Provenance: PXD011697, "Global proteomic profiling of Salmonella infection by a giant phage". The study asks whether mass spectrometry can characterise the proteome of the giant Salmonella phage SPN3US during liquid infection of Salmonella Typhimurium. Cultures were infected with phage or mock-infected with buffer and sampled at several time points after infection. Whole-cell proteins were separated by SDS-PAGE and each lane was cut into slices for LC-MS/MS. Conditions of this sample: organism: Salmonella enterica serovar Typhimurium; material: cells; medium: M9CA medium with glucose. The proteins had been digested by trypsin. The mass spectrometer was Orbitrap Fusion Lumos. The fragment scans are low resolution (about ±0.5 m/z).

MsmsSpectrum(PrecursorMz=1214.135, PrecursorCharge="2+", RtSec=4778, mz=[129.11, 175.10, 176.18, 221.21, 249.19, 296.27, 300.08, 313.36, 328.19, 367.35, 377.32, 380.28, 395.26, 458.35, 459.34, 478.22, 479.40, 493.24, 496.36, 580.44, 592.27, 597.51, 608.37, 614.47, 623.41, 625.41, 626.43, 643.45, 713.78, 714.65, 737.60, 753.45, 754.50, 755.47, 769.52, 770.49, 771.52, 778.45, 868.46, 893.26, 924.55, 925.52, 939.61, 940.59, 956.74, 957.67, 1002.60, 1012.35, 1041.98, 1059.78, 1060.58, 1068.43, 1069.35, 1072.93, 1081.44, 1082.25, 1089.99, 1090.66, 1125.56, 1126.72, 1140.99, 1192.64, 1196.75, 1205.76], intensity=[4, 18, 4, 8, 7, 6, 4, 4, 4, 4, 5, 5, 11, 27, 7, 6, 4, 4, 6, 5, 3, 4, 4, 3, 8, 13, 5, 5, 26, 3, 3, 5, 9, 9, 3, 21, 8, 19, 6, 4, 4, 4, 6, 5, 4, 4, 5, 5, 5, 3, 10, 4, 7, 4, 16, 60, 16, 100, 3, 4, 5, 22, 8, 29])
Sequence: FTPPTVTEEGIIWGEGVRPVSR, 0.99
Molecular formula: C110H171N29O33 | Share of listed intensity explained: 29% | Backbone bonds with an ion: 7 of 21 | Residues whose order the peaks leave open: F1-T2, P3-V6, T7-E9, G10-E15, G16-V17, P19-S21
Matched peaks: y(1) at 175.10; a(2) at 221.21; b(2) at 249.19; b(3)-H2O at 328.19; y(4) at 458.35; y(4)+i at 459.34; y(5) at 614.47; b(6)-H2O at 625.41; b(6)-H2O+i at 626.43; b(6) at 643.45; y(13)²⁺ at 713.78; y(7)-NH3 at 753.45; y(7) at 770.49; y(7)+i at 771.52; y(9)-NH3 at 939.61; b(9) at 1002.60; y(20)²⁺ at 1089.99; y(10)-NH3 at 1125.56